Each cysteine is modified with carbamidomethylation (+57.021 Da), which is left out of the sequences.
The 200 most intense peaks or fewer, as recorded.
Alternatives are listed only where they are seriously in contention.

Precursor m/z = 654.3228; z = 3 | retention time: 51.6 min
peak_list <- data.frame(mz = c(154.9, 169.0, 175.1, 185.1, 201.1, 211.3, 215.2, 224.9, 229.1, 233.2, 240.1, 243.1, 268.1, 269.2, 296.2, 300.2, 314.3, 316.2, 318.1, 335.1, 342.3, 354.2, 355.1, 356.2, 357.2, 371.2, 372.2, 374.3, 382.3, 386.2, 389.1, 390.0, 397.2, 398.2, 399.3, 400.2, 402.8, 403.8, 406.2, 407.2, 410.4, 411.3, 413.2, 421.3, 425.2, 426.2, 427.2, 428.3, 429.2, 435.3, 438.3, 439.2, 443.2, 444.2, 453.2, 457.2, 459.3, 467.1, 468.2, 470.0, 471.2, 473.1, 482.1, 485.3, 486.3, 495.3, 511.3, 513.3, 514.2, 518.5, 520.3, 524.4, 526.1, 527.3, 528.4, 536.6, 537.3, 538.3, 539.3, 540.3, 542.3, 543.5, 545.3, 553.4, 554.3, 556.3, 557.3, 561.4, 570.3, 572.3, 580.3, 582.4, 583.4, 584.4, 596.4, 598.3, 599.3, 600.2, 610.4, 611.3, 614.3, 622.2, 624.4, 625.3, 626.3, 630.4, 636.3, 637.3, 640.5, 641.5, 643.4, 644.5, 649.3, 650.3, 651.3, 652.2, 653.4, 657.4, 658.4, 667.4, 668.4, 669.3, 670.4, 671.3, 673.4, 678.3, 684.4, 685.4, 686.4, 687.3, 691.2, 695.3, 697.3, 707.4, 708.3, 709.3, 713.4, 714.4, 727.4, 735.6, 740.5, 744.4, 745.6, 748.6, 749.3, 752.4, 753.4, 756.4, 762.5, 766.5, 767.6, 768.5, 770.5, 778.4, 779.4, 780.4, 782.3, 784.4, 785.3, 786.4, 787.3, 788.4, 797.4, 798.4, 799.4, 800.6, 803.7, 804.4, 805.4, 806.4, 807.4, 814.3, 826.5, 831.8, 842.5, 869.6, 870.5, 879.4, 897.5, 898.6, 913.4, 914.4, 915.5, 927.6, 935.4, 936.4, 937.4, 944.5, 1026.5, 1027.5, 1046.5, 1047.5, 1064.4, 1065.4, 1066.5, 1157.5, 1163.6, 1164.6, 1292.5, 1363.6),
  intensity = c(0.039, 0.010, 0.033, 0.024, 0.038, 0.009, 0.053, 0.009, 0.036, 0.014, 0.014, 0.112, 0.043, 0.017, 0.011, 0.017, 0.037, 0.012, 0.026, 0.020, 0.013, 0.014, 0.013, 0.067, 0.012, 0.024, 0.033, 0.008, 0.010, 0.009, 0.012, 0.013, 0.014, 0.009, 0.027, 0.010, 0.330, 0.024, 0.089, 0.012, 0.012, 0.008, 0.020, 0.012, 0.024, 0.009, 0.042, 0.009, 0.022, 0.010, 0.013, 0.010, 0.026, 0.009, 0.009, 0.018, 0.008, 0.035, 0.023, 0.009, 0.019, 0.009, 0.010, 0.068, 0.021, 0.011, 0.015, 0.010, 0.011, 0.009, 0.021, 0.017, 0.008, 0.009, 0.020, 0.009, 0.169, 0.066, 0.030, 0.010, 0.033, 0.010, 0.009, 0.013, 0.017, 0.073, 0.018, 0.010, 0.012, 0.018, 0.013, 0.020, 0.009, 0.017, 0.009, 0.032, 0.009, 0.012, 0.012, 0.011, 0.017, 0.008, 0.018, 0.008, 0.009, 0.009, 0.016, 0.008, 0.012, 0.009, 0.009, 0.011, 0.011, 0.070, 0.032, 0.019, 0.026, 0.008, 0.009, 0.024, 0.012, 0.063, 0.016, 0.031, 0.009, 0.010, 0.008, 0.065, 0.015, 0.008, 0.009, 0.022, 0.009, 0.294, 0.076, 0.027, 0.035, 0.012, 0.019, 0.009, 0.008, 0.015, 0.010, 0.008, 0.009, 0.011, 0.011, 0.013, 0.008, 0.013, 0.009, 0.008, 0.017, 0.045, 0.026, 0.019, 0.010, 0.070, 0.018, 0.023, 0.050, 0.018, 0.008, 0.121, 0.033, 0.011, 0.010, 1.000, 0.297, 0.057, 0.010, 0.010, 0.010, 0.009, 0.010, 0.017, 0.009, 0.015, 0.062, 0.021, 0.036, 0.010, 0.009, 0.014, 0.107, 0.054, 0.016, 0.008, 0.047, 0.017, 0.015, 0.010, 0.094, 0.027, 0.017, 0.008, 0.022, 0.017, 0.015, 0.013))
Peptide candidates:
* LELELAEVEMPGLMACR, confident, 98%
Modifications: only the fixed ones | Chemical formula: C83H141N21O27S3 | Intensity explained: 59% | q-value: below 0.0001 | Order not fixed by the main ion series: L1-E2, A15-C16
Labelled peaks:
- 175.1: y1
- 215.2: a2
- 243.1: b2
- 318.1: y2-NH3
- 356.2: b3
- 357.2: b3 isotope
- 402.8: y7++
- 406.2: y3
- 407.2: y3 isotope
- 485.3: b4
- 486.3: b4 isotope
- 520.3: y4-NH3
- 537.3: y4
- 538.3: y4 isotope
- 598.3: b5
- 599.3: b5 isotope
- 650.3: y5
- 669.3: b6
- 670.4: b6 isotope
- 707.4: y6
- 708.3: y6 isotope
- 778.4: b14++
- 786.4: y7-H2O
- 787.3: y7-NH3
- 788.4: y7-NH3 isotope
- 798.4: b7
- 799.4: b7 isotope
- 804.4: y7
- 805.4: y7 isotope
- 897.5: b8
- 898.6: b8 isotope
- 935.4: y8
- 936.4: y8 isotope
- 1026.5: b9
- 1027.5: b9 isotope
- 1064.4: y9
- 1065.4: y9 isotope
- 1163.6: y10
- 1164.6: y10 isotope

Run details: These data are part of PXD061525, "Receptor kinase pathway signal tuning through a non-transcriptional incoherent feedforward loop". The biological source of the sample is Arabidopsis thaliana. The study asks how CLE45 peptide signalling through the receptor kinase BAM3 regulates its downstream effector MAKR5 in Arabidopsis vascular development. MAKR5-GFP was immunoprecipitated from wild-type or bam3-2 backgrounds after mock or CLE45 treatment in three experiments (roots, seedlings, VISUAL-assay cotyledons). Interactors and MAKR5 phosphorylation were analysed by LC-MS/MS. Sample conditions: treatment: CLE45 peptide; material: roots; dose: 20 nM; time: 3 h treatment; extract: anti-GFP immunoprecipitate, gel lane 15-250 kDa. Digestion was done with trypsin. Instrument of acquisition: Orbitrap Fusion. The fragment scans are low resolution (about ±0.5 m/z).